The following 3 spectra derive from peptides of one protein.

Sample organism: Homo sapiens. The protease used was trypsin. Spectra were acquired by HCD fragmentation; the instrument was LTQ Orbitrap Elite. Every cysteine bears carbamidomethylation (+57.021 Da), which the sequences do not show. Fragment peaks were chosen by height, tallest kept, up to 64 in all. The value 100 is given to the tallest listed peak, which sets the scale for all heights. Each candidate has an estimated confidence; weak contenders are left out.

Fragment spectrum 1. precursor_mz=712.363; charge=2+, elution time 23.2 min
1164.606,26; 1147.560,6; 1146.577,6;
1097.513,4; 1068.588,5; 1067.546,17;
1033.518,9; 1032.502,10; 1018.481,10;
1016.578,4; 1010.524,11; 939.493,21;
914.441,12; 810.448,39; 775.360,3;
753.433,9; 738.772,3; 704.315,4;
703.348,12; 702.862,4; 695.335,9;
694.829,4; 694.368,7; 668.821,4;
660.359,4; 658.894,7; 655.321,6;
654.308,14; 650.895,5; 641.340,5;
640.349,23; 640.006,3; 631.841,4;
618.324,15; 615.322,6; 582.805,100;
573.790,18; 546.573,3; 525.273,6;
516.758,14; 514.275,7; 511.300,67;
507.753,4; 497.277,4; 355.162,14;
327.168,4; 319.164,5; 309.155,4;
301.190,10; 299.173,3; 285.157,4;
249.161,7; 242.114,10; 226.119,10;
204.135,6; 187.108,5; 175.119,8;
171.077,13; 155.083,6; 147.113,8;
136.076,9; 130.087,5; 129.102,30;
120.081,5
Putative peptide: TSAPGAEGLEPPAAR - very strong, 99%
Peak annotations:
1164.606,26 = y12+; 1147.560,6 = none; 1146.577,6 = none;
1097.513,4 = none; 1068.588,5 = none; 1067.546,17 = y11+;
1033.518,9 = none; 1032.502,10 = none; 1018.481,10 = none;
1016.578,4 = none; 1010.524,11 = y10+; 939.493,21 = y9+;
914.441,12 = none; 810.448,39 = y8+; 775.360,3 = none;
753.433,9 = y7+; 738.772,3 = none; 704.315,4 = none;
703.348,12 = none; 702.862,4 = none; 695.335,9 = none;
694.829,4 = none; 694.368,7 = none; 668.821,4 = none;
660.359,4 = none; 658.894,7 = none; 655.321,6 = none;
654.308,14 = none; 650.895,5 = none; 641.340,5 = none;
640.349,23 = y6+; 640.006,3 = none; 631.841,4 = none;
618.324,15 = y13++; 615.322,6 = none; 582.805,100 = y12++;
573.790,18 = none; 546.573,3 = none; 525.273,6 = y11-H2O++;
516.758,14 = none; 514.275,7 = none; 511.300,67 = y5+;
507.753,4 = none; 497.277,4 = none; 355.162,14 = internal PGAE;
327.168,4 = none; 319.164,5 = none; 309.155,4 = none;
301.190,10 = none; 299.173,3 = none; 285.157,4 = none;
249.161,7 = none; 242.114,10 = b3-H2O+; 226.119,10 = internal APG;
204.135,6 = none; 187.108,5 = none; 175.119,8 = y1+;
171.077,13 = b2-H2O+; 155.083,6 = internal PG; 147.113,8 = none;
136.076,9 = none; 130.087,5 = none; 129.102,30 = none;
120.081,5 = none

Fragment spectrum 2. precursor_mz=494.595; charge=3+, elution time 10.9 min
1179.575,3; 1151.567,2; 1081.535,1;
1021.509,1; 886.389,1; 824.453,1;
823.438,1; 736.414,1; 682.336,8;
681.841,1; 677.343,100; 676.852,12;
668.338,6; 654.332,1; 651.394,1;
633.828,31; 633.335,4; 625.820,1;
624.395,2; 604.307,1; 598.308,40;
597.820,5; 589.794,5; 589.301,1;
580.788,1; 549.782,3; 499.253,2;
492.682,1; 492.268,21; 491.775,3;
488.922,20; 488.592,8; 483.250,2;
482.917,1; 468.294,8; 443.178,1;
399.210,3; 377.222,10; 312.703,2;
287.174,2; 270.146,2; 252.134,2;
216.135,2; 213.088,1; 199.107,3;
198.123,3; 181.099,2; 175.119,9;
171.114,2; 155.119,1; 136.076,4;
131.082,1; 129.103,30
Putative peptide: KSAPDTQ[Deamidated]ERPPVR - very strong, 98%
Peak annotations:
1179.575,3 = none; 1151.567,2 = none; 1081.535,1 = y9-NH3+;
1021.509,1 = none; 886.389,1 = none; 824.453,1 = none;
823.438,1 = none; 736.414,1 = y6-NH3+; 682.336,8 = none;
681.841,1 = none; 677.343,100 = y12++; 676.852,12 = none;
668.338,6 = y12-H2O++; 654.332,1 = b12++; 651.394,1 = none;
633.828,31 = y11++; 633.335,4 = none; 625.820,1 = none;
624.395,2 = y5+; 604.307,1 = none; 598.308,40 = y10++;
597.820,5 = none; 589.794,5 = y10-NH3++; 589.301,1 = y10-H2O++;
580.788,1 = none; 549.782,3 = y9++; 499.253,2 = b5+;
492.682,1 = none; 492.268,21 = y8++; 491.775,3 = none;
488.922,20 = precursor-NH3+++; 488.592,8 = precursor-H2O+++; 483.250,2 = none;
482.917,1 = none; 468.294,8 = y4+; 443.178,1 = internal PDTQ[Deamidated];
399.210,3 = y10+++; 377.222,10 = y6++; 312.703,2 = y5++;
287.174,2 = b3+; 270.146,2 = b3-NH3+; 252.134,2 = none;
216.135,2 = b2+; 213.088,1 = internal PD; 199.107,3 = b2-NH3+;
198.123,3 = b2-H2O+; 181.099,2 = none; 175.119,9 = y1+;
171.114,2 = none; 155.119,1 = none; 136.076,4 = none;
131.082,1 = none; 129.103,30 = none

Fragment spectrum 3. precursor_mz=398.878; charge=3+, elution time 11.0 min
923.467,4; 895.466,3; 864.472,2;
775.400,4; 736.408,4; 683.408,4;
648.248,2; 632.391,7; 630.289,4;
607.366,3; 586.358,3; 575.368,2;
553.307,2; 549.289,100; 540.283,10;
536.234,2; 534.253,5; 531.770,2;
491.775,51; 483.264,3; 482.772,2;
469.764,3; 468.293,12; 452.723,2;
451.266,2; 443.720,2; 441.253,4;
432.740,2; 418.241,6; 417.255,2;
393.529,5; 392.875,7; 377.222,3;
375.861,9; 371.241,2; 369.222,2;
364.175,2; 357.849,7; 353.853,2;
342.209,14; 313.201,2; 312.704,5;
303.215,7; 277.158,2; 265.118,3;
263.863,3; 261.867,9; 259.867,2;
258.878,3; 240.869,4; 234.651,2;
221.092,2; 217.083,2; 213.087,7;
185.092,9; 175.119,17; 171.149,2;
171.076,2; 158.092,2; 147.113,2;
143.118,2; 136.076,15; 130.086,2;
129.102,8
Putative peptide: PDTQERPPVR - very strong, 99%
Peak annotations:
923.467,4 = none; 895.466,3 = none; 864.472,2 = y7-NH3+;
775.400,4 = none; 736.408,4 = y6-NH3+; 683.408,4 = none;
648.248,2 = none; 632.391,7 = none; 630.289,4 = none;
607.366,3 = y5-NH3+; 586.358,3 = none; 575.368,2 = none;
553.307,2 = none; 549.289,100 = y9++; 540.283,10 = y9-H2O++;
536.234,2 = none; 534.253,5 = none; 531.770,2 = none;
491.775,51 = y8++; 483.264,3 = y8-NH3++; 482.772,2 = y8-H2O++;
469.764,3 = none; 468.293,12 = y4+; 452.723,2 = none;
451.266,2 = y4-NH3+; 443.720,2 = none; 441.253,4 = y7++;
432.740,2 = y7-NH3++; 418.241,6 = none; 417.255,2 = none;
393.529,5 = none; 392.875,7 = precursor-H2O+++; 377.222,3 = y6++;
375.861,9 = none; 371.241,2 = y3+; 369.222,2 = none;
364.175,2 = b6++; 357.849,7 = none; 353.853,2 = none;
342.209,14 = none; 313.201,2 = none; 312.704,5 = y5++;
303.215,7 = none; 277.158,2 = none; 265.118,3 = none;
263.863,3 = none; 261.867,9 = none; 259.867,2 = none;
258.878,3 = none; 240.869,4 = none; 234.651,2 = y4++;
221.092,2 = none; 217.083,2 = internal DT; 213.087,7 = b2+;
185.092,9 = a2+; 175.119,17 = y1+; 171.149,2 = none;
171.076,2 = none; 158.092,2 = y1-NH3+; 147.113,2 = none;
143.118,2 = none; 136.076,15 = none; 130.086,2 = none;
129.102,8 = none

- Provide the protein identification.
  Cyclic GMP-AMP synthase (CGAS, Q8N884).

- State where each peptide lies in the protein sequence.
  KSAPDTQERPPVR (63-75), PDTQERPPVR (66-75), TSAPGAEGLEPPAAR (97-111).

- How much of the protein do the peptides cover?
  28 of 522 residues covered (5%).